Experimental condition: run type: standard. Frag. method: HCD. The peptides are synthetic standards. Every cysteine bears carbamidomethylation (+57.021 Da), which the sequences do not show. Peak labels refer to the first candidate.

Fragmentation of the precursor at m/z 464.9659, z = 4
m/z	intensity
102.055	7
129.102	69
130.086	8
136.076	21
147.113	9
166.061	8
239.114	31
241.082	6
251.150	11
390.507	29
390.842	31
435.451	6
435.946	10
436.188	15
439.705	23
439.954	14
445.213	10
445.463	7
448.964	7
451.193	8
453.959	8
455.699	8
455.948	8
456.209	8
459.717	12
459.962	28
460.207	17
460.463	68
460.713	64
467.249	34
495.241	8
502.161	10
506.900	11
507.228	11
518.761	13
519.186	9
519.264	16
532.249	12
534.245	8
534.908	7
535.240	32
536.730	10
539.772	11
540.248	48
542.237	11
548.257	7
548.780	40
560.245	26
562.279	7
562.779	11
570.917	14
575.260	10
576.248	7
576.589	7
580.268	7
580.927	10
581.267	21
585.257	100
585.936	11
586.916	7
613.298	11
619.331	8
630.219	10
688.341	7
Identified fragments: immonium E 102.055, y(1)-H2O+ 129.102, y(1)-NH3+ 130.086, immonium Y 136.076, y(1)+ 147.113, b(2)+ 239.114, y(9)+++ 390.507, y(9)+++ isotope 390.842, y(3)+ 436.188, y(14)++++ 439.705, y(14)++++ isotope 439.954, precursor-H2O++++ 460.463, precursor-NH3++++ 460.713, y(4)+ 507.228, a(5)+ 532.249, y(8)++ 536.730, y(13)+++ 540.248, b(5)-H2O+ 542.237, b(5)+ 560.245, b(14)+++ 570.917, y(9)-H2O++ 576.248, y(9)++ 585.257, y(14)+++ 585.936, b(6)+ 688.341
Hits:
#1 THTGYKPYKCNACEK (99%)
Chemical formula: C79H121N23O25S2
Calculated monoisotopic mass: 1855.8345 Da
Precursor mass error: -0.0 ppm
Cleavages seen: 8 of 14
Measured neutral mass: 1855.834 Da